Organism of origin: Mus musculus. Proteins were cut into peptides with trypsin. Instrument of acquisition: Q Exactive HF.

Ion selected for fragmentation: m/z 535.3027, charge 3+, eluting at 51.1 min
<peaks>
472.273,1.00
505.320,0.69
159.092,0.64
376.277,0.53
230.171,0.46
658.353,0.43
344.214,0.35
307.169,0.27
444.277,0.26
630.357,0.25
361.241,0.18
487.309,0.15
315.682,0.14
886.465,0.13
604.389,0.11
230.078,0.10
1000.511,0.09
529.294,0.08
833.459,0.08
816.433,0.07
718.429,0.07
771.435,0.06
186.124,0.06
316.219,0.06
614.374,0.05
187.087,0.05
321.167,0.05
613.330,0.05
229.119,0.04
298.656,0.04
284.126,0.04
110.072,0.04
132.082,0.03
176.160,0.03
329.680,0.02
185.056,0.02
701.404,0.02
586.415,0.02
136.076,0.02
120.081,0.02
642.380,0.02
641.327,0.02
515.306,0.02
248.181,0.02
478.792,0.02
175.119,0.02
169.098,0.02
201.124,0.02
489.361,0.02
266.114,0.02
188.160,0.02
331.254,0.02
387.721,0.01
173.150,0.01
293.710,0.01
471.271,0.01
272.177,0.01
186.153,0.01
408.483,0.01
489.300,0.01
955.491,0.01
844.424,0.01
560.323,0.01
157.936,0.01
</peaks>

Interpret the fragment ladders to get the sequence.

Precursor (3+) at m/z 535.3027: neutral mass 1602.886 Da.

From the C-terminus, the y series, with water plus one proton (19.018) as its origin:
y1 376.277: +357.259 = K(+229.16)
y2 505.320: +129.043 = E
y3 604.389: +99.069 = V
y4 718.429: +114.040 = N
y5 833.459: +115.030 = D
MH+ minus the last y ion: 770.43 = a stretch of undetermined residues

Start at 1.007 (a proton) and follow the b series from the N-terminus:
b1 344.214: +343.207 = N with the terminal +229.16
b2 472.273: +128.059 = Q
b3 658.353: +186.080 = W
b4 771.435: +113.082 = L/I
b5 886.465: +115.030 = D
b6 1000.511: +114.046 = N
Last b -> MH+ - H2O (whole peptide): 585.37 = a stretch of undetermined residues

[TMT6plex]-NQWIDNVEK[TMT6plex] matches; calculated mass 1602.877 Da. The mass differences alone cannot distinguish L from I.

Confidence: high
Assigned peaks: 159.09 [immonium W] | 201.12 [internal ID-28] | 229.12 [internal ID] | 230.08 [internal DN] | 230.17 [tag ion] | 316.22 [a_1] | 344.21 [b_1] | 376.28 [y_1] | 444.28 [a_2] | 472.27 [b_2] | 487.31 [y_2-18] | 505.32 [y_2] | 529.29 [precursor-18^3] | 604.39 [y_3] | 630.36 [a_3] | 641.33 [b_3-17] | 658.35 [b_3] | 701.40 [y_4-17] | 718.43 [y_4] | 771.44 [b_4] | 816.43 [y_5-17] | 833.46 [y_5] | 886.47 [b_5] | 1000.51 [b_6]